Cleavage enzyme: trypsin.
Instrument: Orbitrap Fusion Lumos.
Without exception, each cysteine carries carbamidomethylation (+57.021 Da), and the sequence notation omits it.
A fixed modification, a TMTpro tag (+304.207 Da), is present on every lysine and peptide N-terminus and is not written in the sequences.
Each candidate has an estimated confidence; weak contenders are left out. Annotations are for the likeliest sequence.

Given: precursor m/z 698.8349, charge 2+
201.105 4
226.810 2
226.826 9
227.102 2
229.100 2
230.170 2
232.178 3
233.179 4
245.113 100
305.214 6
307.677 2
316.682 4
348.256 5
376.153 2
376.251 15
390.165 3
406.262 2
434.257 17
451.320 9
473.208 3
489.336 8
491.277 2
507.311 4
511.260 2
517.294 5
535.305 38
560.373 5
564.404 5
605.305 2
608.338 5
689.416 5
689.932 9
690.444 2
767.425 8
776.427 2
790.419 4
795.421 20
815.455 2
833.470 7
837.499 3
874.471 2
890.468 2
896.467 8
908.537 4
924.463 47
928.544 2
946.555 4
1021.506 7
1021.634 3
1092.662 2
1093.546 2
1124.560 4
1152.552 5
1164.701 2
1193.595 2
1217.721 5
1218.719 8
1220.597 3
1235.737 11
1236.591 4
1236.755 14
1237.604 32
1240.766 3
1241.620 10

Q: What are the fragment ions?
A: y(2) +PE at 245.11, y(3) +M at 376.15, y(4) +P at 473.21, b(1) +E at 434.26, b(2) +T at 535.31, b(4) +PY at 795.42, b(5) +E at 924.46, b(6) +P at 1021.51, b(7) +M at 1152.55, y(2)-H2O at 227.10, b(2)-H2O at 517.29, a(1) at 406.26, a(2) at 507.31, a(4) at 767.43, a(5) at 896.47, a(7) at 1124.56, PM-CO internal at 201.11, PM internal at 229.10, PYE internal at 390.17, intact tag at 305.21

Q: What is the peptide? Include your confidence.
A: ETPYEPMPE
Probability: 99%

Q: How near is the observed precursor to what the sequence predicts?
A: The deviation from the calculated m/z of 698.8349 is 0.0 ppm.

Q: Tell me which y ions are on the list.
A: y2, y3 and y4.

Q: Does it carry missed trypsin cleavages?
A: It has none.